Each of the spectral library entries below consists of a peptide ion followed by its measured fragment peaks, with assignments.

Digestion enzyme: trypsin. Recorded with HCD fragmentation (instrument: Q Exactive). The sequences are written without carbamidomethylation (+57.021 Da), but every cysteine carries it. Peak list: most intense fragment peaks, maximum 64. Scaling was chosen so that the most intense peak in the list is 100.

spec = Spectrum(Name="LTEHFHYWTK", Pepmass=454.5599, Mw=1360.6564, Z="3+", mz=np.array([110.071, 120.081, 125.107, 129.102, 130.065, 130.086, 136.076, 142.122, 143.117, 147.113, 152.107, 156.076, 158.092, 159.091, 160.042, 169.133, 170.060, 171.113, 171.148, 175.118, 187.144, 197.128, 199.143, 203.102, 215.139, 221.101, 230.150, 248.160, 249.098, 257.138, 267.108, 285.134, 301.128, 314.206, 316.159, 333.188, 350.146, 368.155, 414.174, 434.240, 448.197, 460.232, 479.223, 496.250, 509.747, 515.223, 524.232, 561.278, 565.261, 595.318, 597.302, 624.790, 625.287, 634.273, 652.282, 674.367, 694.387, 734.364, 735.347, 738.357, 745.397, 771.321, 815.339, 881.430]), intensity=np.array([19, 5, 3, 16, 9, 10, 11, 10, 9, 12, 4, 4, 3, 9, 3, 3, 2, 6, 7, 9, 100, 3, 3, 4, 34, 3, 5, 13, 7, 3, 4, 7, 3, 6, 3, 6, 3, 7, 3, 9, 4, 3, 5, 26, 11, 3, 3, 7, 2, 31, 7, 3, 8, 3, 3, 5, 81, 5, 3, 4, 3, 2, 4, 7]), ion=["imm. H", "imm. F", "", "y1-H2O", "", "y1-NH3", "imm. Y", "", "", "y1", "", "", "", "imm. W", "", "", "", "", "", "", "a2", "b2-H2O", "", "", "b2", "", "y2-H2O", "y2", "internal EH-H2O", "internal HF-CO", "internal EH", "internal HF", "internal HY", "", "", "", "internal TEH-H2O", "internal TEH", "internal EHF", "y3", "internal FHY", "", "", "", "y7++", "internal TEHF", "", "", "y8-H2O++", "", "y4", "y9++", "", "internal FHYW", "", "", "", "y5", "", "", "", "", "", "y6"])
Probability correct: 99%

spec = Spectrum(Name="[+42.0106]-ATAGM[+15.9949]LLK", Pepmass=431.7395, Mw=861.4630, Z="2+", mz=np.array([110.071, 120.081, 129.102, 130.086, 136.076, 146.060, 147.113, 149.045, 151.042, 155.082, 157.134, 158.092, 167.056, 168.055, 169.052, 173.128, 175.119, 183.056, 184.072, 185.056, 185.165, 201.124, 202.082, 208.031, 208.953, 210.951, 225.043, 227.042, 229.119, 230.077, 233.132, 258.145, 260.196, 261.126, 281.113, 304.161, 309.108, 317.218, 326.983, 343.016, 344.974, 359.027, 361.025, 361.708, 373.280, 374.209, 376.154, 413.217, 414.234, 415.036, 415.219, 456.148, 456.316, 499.225, 520.315, 569.402, 617.330, 633.401, 645.351, 684.432, 688.366, 694.416, 748.434, 758.405]), intensity=np.array([7, 3, 15, 15, 3, 2, 31, 6, 3, 3, 2, 4, 18, 4, 7, 4, 8, 3, 5, 3, 2, 3, 4, 3, 3, 2, 2, 2, 2, 4, 2, 2, 9, 5, 2, 2, 3, 15, 2, 8, 19, 18, 100, 6, 3, 5, 3, 3, 4, 6, 4, 2, 5, 2, 8, 5, 3, 4, 2, 3, 5, 3, 2, 4]), ion=["", "", "y1-H2O", "y1-NH3", "", "", "y1", "", "", "", "", "", "", "", "", "", "", "", "", "", "", "", "", "", "", "", "", "", "", "", "", "a3", "y2", "", "", "", "", "", "", "", "", "", "", "", "y3", "", "", "", "", "", "", "", "y4-CH4SO", "", "y4", "", "", "", "", "", "", "", "", ""])
Probability correct: 98%

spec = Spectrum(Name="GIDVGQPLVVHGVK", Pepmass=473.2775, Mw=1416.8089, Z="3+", mz=np.array([110.072, 120.081, 124.040, 127.087, 129.066, 129.102, 130.086, 136.076, 141.066, 143.118, 147.112, 152.034, 157.097, 158.093, 169.061, 169.097, 171.112, 175.119, 183.112, 183.149, 185.166, 186.087, 187.107, 187.142, 195.088, 200.140, 207.114, 208.068, 211.144, 215.102, 215.137, 260.197, 272.124, 276.146, 286.139, 288.201, 289.149, 294.156, 303.203, 310.213, 357.210, 393.224, 409.280, 424.770, 426.995, 429.982, 430.979, 440.260, 457.976, 458.973, 479.796, 480.288, 492.291, 518.345, 539.330, 546.338, 603.357, 632.359, 638.398, 702.428, 751.483, 848.534, 1016.574, 1033.610]), intensity=np.array([6, 7, 2, 2, 4, 10, 5, 5, 3, 100, 9, 2, 2, 2, 8, 3, 23, 6, 2, 9, 3, 11, 50, 2, 3, 2, 2, 4, 8, 33, 7, 12, 4, 2, 14, 4, 8, 5, 6, 5, 2, 5, 3, 12, 3, 4, 2, 17, 5, 3, 3, 3, 2, 3, 11, 6, 5, 2, 13, 9, 5, 46, 2, 4]), ion=["imm. H", "", "", "", "", "y1-H2O", "y1-NH3", "", "", "a2", "y1", "", "internal VG", "internal GQ-CO", "", "", "b2", "", "", "internal PL-CO", "", "internal GQ", "internal DV-CO", "", "internal HG", "", "", "", "internal PL", "internal DV", "", "", "internal DVG", "", "b3", "", "", "internal VHG", "y3", "internal PLV", "", "internal VVHG", "internal PLVV", "y8++", "", "", "", "y4", "", "", "", "y9-NH3++", "", "", "y5", "internal PLVVH", "internal PLVVHG", "", "y6", "", "y7", "y8", "y10-NH3", "y10"])
Probability correct: 99%